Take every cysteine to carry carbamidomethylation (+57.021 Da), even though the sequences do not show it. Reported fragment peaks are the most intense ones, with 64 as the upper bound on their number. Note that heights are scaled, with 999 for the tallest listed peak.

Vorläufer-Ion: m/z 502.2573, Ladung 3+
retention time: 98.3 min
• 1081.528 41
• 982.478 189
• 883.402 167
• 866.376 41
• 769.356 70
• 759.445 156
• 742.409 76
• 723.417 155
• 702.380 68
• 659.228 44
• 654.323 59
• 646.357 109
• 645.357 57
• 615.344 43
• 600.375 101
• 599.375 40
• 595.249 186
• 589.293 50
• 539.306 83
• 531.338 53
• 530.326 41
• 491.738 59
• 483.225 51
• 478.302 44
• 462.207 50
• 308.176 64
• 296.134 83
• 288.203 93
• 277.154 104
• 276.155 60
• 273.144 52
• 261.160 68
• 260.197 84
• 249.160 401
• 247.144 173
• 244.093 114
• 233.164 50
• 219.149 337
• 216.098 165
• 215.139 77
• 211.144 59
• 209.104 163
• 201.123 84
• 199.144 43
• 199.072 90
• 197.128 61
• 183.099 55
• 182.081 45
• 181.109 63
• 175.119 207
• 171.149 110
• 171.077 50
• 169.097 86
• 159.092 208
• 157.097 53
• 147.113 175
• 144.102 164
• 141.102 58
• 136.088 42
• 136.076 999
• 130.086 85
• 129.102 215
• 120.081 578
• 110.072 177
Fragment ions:
175.12: y1 +R
288.20: y2 +L
539.31: y4 +NH
654.32: y5 +D
769.36: y6 +D
883.40: y7 +N
982.48: y8 +V
491.74: y8++
1081.53: y9 +V
277.15: b2 +YL
866.38: y7-NH3
483.23: y8-NH3++
249.16: a2
171.15: VV-CO internal
199.14: VV internal
219.15: FV-CO internal
233.16: LF-CO internal
247.14: FV internal
261.16: LF internal
110.07: imm H
120.08: imm F
136.08: imm Y
Proposed peptide: YLFVVNDDNHLR (almost certain, 99%)
Error: +2.0 ppm; Share of listed intensity explained: 52%; Cleavages seen: 9 of 11; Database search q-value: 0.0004; Neutral mass: 1503.750 Da; Order not fixed by the main ion series: Y1-L2, N9-H10

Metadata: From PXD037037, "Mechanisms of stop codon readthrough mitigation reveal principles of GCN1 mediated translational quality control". Species listed for the study: Caenorhabditis elegans and Homo sapiens. Enzyme: trypsin. How were the spectra acquired? On Q Exactive HF, using HCD.